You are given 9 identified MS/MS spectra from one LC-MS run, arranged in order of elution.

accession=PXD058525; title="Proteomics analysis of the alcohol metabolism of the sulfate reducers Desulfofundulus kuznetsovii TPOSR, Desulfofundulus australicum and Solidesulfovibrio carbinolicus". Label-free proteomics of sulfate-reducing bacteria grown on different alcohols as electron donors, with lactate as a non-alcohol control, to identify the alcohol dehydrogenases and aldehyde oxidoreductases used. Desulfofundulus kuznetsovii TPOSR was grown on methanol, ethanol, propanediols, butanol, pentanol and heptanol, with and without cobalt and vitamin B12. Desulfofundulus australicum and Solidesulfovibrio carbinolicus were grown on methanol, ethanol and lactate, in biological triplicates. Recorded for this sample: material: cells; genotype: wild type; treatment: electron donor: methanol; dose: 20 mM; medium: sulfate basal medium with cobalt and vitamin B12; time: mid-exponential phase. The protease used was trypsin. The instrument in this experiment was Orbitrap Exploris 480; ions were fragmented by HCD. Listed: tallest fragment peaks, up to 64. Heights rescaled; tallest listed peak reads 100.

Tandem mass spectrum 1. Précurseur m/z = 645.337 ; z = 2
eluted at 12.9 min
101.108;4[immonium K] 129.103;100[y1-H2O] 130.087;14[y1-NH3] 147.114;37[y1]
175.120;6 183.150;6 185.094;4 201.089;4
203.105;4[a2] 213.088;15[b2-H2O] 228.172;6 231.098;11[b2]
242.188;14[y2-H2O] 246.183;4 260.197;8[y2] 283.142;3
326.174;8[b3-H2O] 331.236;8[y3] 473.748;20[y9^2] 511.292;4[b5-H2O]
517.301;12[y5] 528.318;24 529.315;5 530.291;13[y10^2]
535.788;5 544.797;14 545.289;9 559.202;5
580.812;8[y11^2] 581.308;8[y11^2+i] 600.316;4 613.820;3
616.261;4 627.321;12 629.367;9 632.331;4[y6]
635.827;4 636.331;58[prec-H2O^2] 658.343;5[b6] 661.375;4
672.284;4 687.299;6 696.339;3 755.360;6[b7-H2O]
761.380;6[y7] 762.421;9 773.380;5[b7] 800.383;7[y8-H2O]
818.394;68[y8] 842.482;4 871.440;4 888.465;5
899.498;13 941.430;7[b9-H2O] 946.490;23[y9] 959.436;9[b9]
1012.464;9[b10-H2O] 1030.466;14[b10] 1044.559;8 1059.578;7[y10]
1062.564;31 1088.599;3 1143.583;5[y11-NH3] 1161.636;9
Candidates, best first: {"ETLKGEDADAIK": "very high, 99%"}
Chemical formula: C54H92N14O22 | Theoretical neutral mass: 1288.6511 Da | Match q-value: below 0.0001 | Source protein: Chaperone protein DnaK (dnaK, A0A4P6HJ80) | Residues: 567-578 | Precursor neutral mass: 1288.659 Da

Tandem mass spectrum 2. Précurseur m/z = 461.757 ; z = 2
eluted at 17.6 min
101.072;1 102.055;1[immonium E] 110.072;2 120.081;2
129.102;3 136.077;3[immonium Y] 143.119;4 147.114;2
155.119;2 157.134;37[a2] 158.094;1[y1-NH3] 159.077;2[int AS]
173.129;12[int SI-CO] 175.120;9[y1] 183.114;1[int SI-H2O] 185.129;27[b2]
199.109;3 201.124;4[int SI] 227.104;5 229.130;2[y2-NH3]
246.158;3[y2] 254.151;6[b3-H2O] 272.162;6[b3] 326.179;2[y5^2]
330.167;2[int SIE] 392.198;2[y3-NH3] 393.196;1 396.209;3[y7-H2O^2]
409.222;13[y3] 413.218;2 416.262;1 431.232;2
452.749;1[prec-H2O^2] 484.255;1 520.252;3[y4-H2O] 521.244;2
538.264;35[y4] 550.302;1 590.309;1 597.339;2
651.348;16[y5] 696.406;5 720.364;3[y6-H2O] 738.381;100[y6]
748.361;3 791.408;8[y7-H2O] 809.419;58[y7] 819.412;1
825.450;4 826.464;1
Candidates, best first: {"IASIEYAR": "very high, 99%"}
Chemical formula: C41H67N11O13 | Theoretical neutral mass: 921.4920 Da | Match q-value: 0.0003 | Source protein: CTP synthase (pyrG, A0A4P6HL46) | Residues: 363-370 | Precursor neutral mass: 921.499 Da

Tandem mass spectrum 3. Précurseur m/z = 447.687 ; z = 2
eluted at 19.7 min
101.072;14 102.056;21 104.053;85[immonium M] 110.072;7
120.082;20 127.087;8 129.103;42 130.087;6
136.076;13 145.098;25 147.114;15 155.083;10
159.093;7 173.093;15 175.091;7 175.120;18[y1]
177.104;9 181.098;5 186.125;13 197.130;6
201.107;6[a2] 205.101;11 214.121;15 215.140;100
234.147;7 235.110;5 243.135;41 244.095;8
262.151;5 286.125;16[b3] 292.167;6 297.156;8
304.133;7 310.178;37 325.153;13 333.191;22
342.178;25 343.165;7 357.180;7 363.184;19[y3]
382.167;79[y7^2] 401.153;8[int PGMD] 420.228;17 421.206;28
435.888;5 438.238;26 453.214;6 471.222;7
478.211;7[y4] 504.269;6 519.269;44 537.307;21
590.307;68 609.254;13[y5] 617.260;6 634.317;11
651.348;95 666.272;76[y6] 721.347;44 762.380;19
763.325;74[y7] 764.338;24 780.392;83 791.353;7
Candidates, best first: {"MPGMDGMR": "very high, 99%"}
Chemical formula: C34H59N11O11S3 | Theoretical neutral mass: 893.3558 Da | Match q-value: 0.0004 | Source protein: Sigma-54-dependent Fis family transcriptional regulator (C3Y92_09430, A0A4P6HJX1) | Residues: 63-70 | Precursor neutral mass: 893.359 Da
Probably co-isolated: ATMAWASR (2+, m/z 447.22): 173.093 (b2), 262.151 (y2), 304.133 (b3), 333.191 (y3), 519.269 (y4), 590.307 (y5), 721.347 (y6)

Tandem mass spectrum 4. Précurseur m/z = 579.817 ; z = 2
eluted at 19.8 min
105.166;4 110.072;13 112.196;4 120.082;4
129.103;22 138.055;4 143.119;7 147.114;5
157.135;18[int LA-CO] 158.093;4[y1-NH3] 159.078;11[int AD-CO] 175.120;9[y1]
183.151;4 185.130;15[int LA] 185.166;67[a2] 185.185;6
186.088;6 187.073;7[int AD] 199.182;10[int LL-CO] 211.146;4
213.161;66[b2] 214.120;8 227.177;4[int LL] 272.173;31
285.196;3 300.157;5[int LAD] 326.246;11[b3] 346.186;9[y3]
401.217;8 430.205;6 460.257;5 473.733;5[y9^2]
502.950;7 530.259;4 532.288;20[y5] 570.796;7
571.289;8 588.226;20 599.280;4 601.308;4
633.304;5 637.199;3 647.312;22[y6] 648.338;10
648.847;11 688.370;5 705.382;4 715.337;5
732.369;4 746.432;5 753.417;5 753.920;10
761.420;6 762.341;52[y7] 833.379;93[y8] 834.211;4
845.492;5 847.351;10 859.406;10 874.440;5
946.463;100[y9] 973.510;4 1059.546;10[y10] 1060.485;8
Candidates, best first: {"VLLADDSVGNR": "very high, 99%"}
Chemical formula: C48H83N15O18 | Theoretical neutral mass: 1157.6041 Da | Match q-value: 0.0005 | Source protein: Sensory/regulatory protein RpfC (C3Y92_11135, A0A4P6HMA1) | Residues: 1296-1306 | Precursor neutral mass: 1157.619 Da

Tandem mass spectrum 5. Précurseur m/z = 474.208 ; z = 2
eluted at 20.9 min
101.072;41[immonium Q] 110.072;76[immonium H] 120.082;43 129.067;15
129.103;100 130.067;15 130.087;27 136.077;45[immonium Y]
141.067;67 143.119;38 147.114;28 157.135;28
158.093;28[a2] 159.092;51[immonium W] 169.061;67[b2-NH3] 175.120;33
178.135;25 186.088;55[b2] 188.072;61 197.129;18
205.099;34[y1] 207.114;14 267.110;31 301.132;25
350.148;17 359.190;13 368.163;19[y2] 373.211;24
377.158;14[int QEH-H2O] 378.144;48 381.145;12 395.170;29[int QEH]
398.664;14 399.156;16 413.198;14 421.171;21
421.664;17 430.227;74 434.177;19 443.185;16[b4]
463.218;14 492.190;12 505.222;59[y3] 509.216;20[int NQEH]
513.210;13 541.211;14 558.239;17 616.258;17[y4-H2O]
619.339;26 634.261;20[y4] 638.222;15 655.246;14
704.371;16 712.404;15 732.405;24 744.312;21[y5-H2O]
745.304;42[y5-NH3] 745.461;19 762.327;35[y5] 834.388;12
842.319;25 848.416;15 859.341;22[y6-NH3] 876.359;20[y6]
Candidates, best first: {"ANQEHYW": "very high, 99%"}
Chemical formula: C43H54N12O13 | Theoretical neutral mass: 946.3933 Da | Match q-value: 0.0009 | Source protein: NAD-dependent dehydratase (C3Y92_20260, A0A4P6HVQ3) | Residues: 331-337 | Precursor neutral mass: 946.401 Da

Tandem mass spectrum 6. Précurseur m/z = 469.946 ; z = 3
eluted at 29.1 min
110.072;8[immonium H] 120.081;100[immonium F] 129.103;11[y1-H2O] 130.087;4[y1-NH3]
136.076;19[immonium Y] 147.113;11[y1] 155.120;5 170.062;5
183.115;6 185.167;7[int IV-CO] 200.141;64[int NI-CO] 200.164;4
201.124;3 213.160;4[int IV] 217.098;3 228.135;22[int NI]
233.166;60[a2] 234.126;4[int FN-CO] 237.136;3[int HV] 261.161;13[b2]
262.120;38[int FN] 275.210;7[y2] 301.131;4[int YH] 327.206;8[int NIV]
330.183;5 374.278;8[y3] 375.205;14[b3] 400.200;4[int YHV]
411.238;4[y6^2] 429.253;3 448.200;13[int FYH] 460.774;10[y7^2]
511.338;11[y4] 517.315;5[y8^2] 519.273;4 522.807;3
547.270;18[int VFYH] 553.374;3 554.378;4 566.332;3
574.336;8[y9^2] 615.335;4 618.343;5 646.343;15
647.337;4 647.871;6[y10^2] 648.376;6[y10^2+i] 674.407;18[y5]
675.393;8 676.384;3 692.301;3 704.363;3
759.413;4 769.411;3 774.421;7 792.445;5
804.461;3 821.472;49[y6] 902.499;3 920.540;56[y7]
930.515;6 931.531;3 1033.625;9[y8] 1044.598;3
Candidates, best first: {"LFNIVFYHVKK": "very high, 99%"}
Chemical formula: C71H106N16O14 | Theoretical neutral mass: 1406.8074 Da | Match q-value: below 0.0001 | Source protein: Serine hydroxymethyltransferase (glyA, A0A4P6HII6) | Residues: 135-145 | Precursor neutral mass: 1406.816 Da

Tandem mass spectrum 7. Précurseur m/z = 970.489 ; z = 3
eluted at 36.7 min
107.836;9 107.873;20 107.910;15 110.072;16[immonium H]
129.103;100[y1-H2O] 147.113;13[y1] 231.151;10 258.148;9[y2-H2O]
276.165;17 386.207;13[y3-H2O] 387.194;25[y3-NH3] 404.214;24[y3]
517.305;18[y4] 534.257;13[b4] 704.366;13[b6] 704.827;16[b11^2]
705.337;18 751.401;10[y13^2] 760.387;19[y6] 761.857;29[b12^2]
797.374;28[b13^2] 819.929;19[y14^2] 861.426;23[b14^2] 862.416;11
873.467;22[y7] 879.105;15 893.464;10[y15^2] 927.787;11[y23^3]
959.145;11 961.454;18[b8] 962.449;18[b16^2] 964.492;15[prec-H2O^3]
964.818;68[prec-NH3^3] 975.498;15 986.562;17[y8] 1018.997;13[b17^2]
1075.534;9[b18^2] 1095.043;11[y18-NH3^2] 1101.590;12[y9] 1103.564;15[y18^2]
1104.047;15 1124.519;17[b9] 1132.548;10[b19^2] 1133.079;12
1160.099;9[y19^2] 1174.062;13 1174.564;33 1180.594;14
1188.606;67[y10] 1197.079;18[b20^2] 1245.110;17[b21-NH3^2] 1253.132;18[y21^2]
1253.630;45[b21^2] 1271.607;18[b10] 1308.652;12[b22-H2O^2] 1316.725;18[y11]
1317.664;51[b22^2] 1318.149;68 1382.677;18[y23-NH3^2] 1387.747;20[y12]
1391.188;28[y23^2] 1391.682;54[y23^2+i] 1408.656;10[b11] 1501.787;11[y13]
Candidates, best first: {"KFEEGLQEYFHNAKSDILNEIQEK": "very high, 99%"}
Chemical formula: C130H197N33O43 | Theoretical neutral mass: 2908.4243 Da | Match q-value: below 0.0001 | Source protein: ATP synthase subunit alpha (atpA, A0A4P6HP40) | Residues: 455-478 | Precursor neutral mass: 2908.445 Da

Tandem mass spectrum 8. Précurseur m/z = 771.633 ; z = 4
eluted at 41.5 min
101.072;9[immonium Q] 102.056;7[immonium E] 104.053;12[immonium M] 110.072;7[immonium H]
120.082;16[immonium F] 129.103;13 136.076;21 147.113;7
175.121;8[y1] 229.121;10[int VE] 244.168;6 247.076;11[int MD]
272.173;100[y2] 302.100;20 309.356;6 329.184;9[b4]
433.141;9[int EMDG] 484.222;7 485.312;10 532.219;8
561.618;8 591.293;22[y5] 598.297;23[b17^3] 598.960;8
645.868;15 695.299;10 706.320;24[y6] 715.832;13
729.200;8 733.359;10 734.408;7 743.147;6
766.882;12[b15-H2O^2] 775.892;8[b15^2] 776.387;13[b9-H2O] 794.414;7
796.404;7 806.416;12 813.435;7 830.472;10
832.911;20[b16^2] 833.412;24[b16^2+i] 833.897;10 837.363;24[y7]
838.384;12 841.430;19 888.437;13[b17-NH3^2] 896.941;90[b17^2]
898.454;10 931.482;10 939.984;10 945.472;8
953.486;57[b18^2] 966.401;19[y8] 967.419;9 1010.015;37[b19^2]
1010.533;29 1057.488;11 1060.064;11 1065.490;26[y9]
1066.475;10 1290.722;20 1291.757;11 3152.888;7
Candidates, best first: {"SGAIVGGHDEREQTLNQLLVEMDGFDPR": "high, 90%"}
Chemical formula: C130H207N39O46S | Theoretical neutral mass: 3082.4778 Da | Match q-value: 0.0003 | Source protein: ATP-dependent zinc metalloprotease FtsH (ftsH, A0A4P6HID3) | Residues: 270-297 | Precursor neutral mass: 3082.503 Da

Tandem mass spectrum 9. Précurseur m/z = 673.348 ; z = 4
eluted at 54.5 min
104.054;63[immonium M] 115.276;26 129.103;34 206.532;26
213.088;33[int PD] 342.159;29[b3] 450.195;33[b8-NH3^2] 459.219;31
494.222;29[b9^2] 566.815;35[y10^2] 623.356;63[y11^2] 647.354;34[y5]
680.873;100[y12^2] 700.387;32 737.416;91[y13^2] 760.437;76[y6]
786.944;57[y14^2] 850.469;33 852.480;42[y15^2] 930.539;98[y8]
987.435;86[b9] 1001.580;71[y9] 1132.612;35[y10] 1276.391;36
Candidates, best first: {"GFHFNPDTAMVLDLMAGLLTNKER": "high, 90%"}
Chemical formula: C119H188N32O35S2 | Theoretical neutral mass: 2689.3356 Da | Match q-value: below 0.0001 | Source protein: ferredoxin:thioredoxin reductase (C3Y92_02780, A0A4P6HK51) | Residues: 18-41 | Precursor neutral mass: 2689.363 Da